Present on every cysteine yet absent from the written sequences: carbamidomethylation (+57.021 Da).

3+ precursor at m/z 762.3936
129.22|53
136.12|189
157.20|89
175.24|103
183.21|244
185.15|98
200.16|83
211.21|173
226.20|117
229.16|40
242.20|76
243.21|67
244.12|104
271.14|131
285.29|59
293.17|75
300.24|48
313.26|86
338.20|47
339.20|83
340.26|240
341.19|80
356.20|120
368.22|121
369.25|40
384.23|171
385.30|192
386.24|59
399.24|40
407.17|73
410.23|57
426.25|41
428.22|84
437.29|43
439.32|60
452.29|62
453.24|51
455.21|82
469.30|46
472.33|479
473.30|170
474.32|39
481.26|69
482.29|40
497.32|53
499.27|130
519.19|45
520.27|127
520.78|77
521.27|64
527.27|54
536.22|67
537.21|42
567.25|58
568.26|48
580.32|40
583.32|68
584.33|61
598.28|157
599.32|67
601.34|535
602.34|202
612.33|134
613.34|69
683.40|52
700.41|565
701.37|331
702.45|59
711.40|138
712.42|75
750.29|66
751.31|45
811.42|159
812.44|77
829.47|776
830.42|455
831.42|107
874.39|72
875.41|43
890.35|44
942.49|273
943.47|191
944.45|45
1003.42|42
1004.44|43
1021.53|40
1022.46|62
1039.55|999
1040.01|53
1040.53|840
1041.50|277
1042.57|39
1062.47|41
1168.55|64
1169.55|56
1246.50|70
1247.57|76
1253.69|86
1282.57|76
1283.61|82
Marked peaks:
175.24 y1 +R
385.30 y3 +PL
472.33 y4 +S
601.34 y5 +E
700.41 y6 +V
829.47 y7 +E
942.49 y8 +L
1039.55 y9 +P
520.27 y9^2
1168.55 y10 +E
1282.57 y11 +N
185.15 b2 +IA
242.20 b3 +G
313.26 b4 +A
384.23 b5 +A
497.32 b6 +L
612.33 b7 +D
711.40 b8 +V
874.39 b9 +Y
1003.42 b10 +E
271.14 y2-NH3
368.22 y3-NH3
455.21 y4-NH3
583.32 y5-H2O
811.42 y7-H2O
1021.53 y9-H2O
356.20 a5 or b8^2
136.12 Imm-Y
369.25 y3-NH3 isotope
386.24 y3 isotope
473.30 y4 isotope
602.34 y5 isotope
613.34 b7 isotope
701.37 y6 isotope
712.42 b8 isotope
830.42 y7 isotope
875.41 b9 isotope
943.47 y8 isotope
1169.55 y10 isotope
First choice: IAGAALDVYENEPLEVESPLR (prob. 0.99)
Mods: none | Chemical formula: C101H161N25O35 | Monoisotopic mass: 2284.1587 Da | Matched intensity: 59% | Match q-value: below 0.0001 | From protein: D-3-phosphoglycerate dehydrogenase (Tery_4196, Q10X24) | Protein's organism: Trichodesmium erythraeum | Order taken from the database: I1-A2, P19-L20

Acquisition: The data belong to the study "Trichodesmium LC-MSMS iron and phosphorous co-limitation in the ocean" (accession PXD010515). Organism of origin: Trichodesmium erythraeum IMS101. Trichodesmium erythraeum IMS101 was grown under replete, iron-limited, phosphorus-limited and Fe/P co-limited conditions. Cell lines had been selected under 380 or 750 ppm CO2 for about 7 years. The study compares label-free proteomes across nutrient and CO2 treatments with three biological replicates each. Sample conditions: strain: IMS101. Enzyme: trypsin. Recorded on Orbitrap Fusion. MS2 resolution: low (0.5 m/z tolerance).